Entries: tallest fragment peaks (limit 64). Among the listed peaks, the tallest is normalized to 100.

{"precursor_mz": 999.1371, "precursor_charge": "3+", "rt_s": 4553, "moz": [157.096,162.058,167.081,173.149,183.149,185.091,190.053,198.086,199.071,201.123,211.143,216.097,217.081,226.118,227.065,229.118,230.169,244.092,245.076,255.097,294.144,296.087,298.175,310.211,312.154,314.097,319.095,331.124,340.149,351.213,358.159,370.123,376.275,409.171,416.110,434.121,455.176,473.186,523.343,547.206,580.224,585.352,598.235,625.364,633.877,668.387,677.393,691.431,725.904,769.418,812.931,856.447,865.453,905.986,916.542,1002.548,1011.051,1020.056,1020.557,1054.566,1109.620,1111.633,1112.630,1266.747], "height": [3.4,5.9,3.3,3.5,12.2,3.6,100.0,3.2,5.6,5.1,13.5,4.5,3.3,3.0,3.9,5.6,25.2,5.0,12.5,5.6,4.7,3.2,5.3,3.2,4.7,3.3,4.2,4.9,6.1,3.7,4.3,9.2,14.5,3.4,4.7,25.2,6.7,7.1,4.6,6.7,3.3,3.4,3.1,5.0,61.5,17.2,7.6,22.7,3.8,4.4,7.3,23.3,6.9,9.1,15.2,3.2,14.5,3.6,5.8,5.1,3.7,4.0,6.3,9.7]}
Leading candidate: (+42.01)-M(+15.99)EDLDQSPLVSSSDS(+79.97)PPRPQPAFK(+229.16), probability 90% or (+42.01)-M(+15.99)EDLDQSPLVSSS(+79.97)DSPPRPQPAFK(+229.16), probability 5%
Localization is not certain.
Formula: C123[13C]4H201N31[15N]O47PS; Matched intensity: 87%; Species: Homo sapiens; Neutral mass: 2994.389 Da; Order not shown by the fragments: D5-S15, P17-R18, P19-Q20, P21-A22
Peaks accounted for for the leading candidate:
int(SP-CO)	157.096
a1	162.058
int(SP-H2O)	167.081
int(PL-CO)	183.149
int(SP)	185.091
b1	190.053
int(QS-H2O)	198.086
int(DL-CO)	201.123
int(PL)	211.143
int(QS)	216.097
int(ED-CO)	217.081
int(PQ)	226.118
int(ED-H2O)	227.065
int(DL)	229.118
cleaved tag	230.169
int(DQ)	244.092
int(ED)	245.076
b2-CH4SO	255.097
int(SPL)	298.175
int(PLV)	310.211
b2	319.095
int(DQS)	331.124
int(EDL-H2O)	340.149
int(PPR)	351.213
int(EDL)	358.159
b3-CH4SO	370.123
y1	376.275
b3-H2O	416.110
b3	434.121
int(EDLD)	473.186
y2	523.343
b4	547.206
y8^2	585.352
b5-CH4SO	598.235
y9-NH3^2	625.364
y9^2	633.877
y10-H3PO4^2	668.387
y4	691.431
y11-H3PO4^2	725.904
y12-H3PO4^2	769.418
y13-H3PO4^2	812.931
y14-H3PO4^2	856.447
y15-H3PO4^2	905.986
y6	916.542
y17-H3PO4^2	1011.051
y18-H3PO4^2	1054.566
y9	1266.747

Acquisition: Source organism: Homo sapiens. Digestion: trypsin. Recorded on Q Exactive.